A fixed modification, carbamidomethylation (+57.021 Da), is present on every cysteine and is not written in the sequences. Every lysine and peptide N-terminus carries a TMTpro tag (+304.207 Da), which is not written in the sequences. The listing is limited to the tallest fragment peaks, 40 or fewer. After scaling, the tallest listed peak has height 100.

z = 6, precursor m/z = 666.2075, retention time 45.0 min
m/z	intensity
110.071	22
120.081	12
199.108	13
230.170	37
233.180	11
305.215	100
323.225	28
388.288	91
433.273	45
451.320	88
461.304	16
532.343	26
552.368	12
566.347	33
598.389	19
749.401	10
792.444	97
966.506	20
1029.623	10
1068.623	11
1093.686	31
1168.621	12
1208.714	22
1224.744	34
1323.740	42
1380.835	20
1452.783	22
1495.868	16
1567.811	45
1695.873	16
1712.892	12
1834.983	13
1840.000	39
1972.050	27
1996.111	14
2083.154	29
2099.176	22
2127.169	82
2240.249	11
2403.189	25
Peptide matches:
1. QVEKNDEDQKIEQDGVKPEDK | 0.99
Modified residues: only the fixed ones | Monoisotopic mass: 3991.2181 Da | Error: -4.2 ppm | Matched intensity: 46% | Bond coverage: 10 of 20 | Protein match: Neuromodulin (Gap43, P07936) | Position in protein: 10-30 | Stretches of unproven order: E3-K4, N5-K10, I11-Q13, G15-V16, P18-E19
Fragment ions: 305.215 = cleaved tag; 433.273 = b1; 451.320 = y1; 532.343 = b2; 566.347 = y2; 792.444 = y4; 1093.686 = b4; 1224.744 = y5; 1380.835 = y7; 1495.868 = y8; 2127.169 = b10

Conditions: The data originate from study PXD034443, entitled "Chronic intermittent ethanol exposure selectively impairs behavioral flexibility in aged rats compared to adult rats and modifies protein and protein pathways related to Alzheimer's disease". Material from Rattus norvegicus was analysed. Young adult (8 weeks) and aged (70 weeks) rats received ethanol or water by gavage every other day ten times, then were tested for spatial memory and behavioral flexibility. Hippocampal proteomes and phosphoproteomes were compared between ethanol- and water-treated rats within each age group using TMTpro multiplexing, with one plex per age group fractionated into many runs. Sample details: material: hippocampus; time: young adult (8 weeks old at start); tmt mix: ethanol gavage and water gavage rats; fraction: 20. The peptides result from digestion with trypsin. MS instrument: Q Exactive HF.